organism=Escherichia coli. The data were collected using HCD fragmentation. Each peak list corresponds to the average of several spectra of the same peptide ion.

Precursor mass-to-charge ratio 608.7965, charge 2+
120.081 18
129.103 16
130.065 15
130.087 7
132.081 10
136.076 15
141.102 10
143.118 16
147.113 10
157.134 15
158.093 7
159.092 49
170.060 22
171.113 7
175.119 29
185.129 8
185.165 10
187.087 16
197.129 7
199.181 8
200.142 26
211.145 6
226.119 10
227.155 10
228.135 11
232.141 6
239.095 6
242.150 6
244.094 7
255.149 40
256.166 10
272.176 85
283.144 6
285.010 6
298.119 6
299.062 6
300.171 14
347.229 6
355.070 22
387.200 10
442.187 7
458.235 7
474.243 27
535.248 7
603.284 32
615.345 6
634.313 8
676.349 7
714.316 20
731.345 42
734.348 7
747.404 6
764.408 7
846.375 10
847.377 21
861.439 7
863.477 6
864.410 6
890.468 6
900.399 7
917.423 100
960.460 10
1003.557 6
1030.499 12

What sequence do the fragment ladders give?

Neutral mass 1215.578 Da (precursor m/z 608.7965, 2+).

In the y series, reading runs from the C-terminus and begins at water plus a proton (19.018):
y1 175.119: +156.101 = R
y(n) 474.243: +299.124 = a gap of unknown composition
y(n) 603.284: +129.041 = E
y(n) 731.345: +128.061 = Q
y(n) 917.423: +186.078 = W
y(n) 1030.499: +113.076 = L/I
How far from the last y ion to MH+? 186.09 = W

Partial sequence: WLWQE(299.124 Da)R. I and L are not distinguished.

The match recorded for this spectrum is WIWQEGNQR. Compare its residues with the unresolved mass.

The gap of 299.124 is GNQ, calculated 299.123.
Its calculated mass is 1215.579 Da, and the precursor gives 1215.578.

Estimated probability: 0.99
Ions assigned:
ion	m/z
y1	175.119
y4	474.243
y5	603.284
y6	731.345
y7	917.423
y8	1030.499
b2	300.171
y1-NH3	158.093
y6-NH3	714.316
y7-NH3	900.399
a2	272.176
immonium W	159.092